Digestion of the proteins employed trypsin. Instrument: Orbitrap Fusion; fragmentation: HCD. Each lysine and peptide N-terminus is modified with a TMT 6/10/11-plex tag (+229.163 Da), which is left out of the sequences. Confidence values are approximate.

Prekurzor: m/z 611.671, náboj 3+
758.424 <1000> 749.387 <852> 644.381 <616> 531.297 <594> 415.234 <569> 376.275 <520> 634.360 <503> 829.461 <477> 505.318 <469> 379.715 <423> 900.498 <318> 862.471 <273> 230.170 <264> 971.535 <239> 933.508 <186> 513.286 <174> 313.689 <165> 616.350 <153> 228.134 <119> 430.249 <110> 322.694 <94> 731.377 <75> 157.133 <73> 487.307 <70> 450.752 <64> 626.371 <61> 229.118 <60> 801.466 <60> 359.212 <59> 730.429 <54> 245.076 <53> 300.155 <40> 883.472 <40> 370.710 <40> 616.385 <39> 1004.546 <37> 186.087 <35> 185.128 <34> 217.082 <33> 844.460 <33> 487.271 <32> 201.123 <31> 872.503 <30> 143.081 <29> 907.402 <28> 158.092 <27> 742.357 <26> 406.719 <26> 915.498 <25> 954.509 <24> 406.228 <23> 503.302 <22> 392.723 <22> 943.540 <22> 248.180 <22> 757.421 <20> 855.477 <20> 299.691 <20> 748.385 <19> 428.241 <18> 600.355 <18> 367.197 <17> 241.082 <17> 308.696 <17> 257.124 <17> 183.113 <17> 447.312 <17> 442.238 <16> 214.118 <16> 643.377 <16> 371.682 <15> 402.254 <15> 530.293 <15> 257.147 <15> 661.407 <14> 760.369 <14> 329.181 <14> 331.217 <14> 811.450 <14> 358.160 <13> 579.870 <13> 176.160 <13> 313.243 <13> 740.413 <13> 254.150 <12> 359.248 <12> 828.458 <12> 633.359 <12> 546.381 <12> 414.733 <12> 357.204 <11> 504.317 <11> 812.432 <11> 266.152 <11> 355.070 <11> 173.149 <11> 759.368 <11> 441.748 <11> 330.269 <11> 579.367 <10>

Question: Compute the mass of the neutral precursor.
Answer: 1831.991 Da, found by subtracting 1.00728 from the m/z and multiplying the difference by 3.

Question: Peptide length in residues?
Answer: Peptide length = 13 residues.

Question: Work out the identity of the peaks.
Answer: 376.275 y1 +K, 505.318 y2 +E, 634.360 y3 +E, 749.387 y4 +D, 862.471 y5 +L, 933.508 y6 +A, 1004.546 y7 +A, 359.212 b1 +E, 430.249 b2 +A, 531.297 b3 +T, 644.381 b4 +L, 758.424 b5 +N, 829.461 b6 +A, 900.498 b7 +A, 971.535 b8 +A, 359.248 y1-NH3, 487.307 y2-H2O, 616.350 y3-H2O, 731.377 y4-H2O, 844.460 y5-H2O, 915.498 y6-H2O, 513.286 b3-H2O, 626.371 b4-H2O, 740.413 b5-H2O, 811.450 b6-H2O, 812.432 b6-NH3, 883.472 b7-NH3, 954.509 b8-NH3, 331.217 a1, 402.254 a2, 503.302 a3, 616.385 a4, 730.429 a5, 801.466 a6, 872.503 a7, 943.540 a8, 143.081 internal AA, 157.133 internal AL-CO, 158.092 internal NA-CO, 185.128 internal AL, 186.087 internal NA, 201.123 internal LD-CO, 214.118 internal AAA, 217.082 internal DE-CO, 228.134 internal LN, 229.118 internal LD, 245.076 internal DE, 257.124 internal NAA, 300.155 internal ALD, 329.181 internal TLN, 358.160 internal LDE, 230.170 tag ion

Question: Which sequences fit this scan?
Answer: EATLNAAALDEEK 99%

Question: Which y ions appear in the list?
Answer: y1, y2, y3, y4, y5, y6 and y7.